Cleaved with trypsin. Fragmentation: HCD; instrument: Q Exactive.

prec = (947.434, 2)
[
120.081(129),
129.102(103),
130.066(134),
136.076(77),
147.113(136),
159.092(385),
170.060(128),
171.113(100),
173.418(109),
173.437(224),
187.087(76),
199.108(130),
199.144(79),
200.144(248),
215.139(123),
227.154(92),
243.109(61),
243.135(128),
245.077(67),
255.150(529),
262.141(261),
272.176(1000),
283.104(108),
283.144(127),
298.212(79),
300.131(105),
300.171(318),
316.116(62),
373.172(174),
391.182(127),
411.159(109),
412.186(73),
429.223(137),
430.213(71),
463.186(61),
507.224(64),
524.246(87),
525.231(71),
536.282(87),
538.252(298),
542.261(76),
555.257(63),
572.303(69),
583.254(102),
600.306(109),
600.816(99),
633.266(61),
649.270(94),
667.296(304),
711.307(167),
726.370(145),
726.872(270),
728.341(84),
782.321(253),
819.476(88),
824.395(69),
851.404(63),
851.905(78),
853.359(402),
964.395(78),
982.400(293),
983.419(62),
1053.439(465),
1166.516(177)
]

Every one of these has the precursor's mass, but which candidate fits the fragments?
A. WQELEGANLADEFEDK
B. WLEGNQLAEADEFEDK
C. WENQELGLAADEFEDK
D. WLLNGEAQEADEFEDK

B = WLEGNQLAEADEFEDK. Counting the matched b and y ions gives 7 for A, 12 for B, 7 for C and 9 for D.

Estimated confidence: very high
Annotation: a2 272.176; y9 1053.439; y7 853.359; W immonium 159.092; b2 300.171; y5 667.296; y4 538.252; y8 982.400; y2 262.141; y6 782.321; y10 1166.516; y3-18 373.172; b6-17 711.307; y1 147.113; F immonium 120.081; LE internal 243.135; y3 391.182; LE-28 internal 215.139; GNQ internal 300.131; y1-18 129.102; b5-17 583.254; b6 728.341; y8-18 964.395; b7-17 824.395; DE internal 245.077; EAD internal 316.116; NQ internal 243.109; ADEF internal 463.186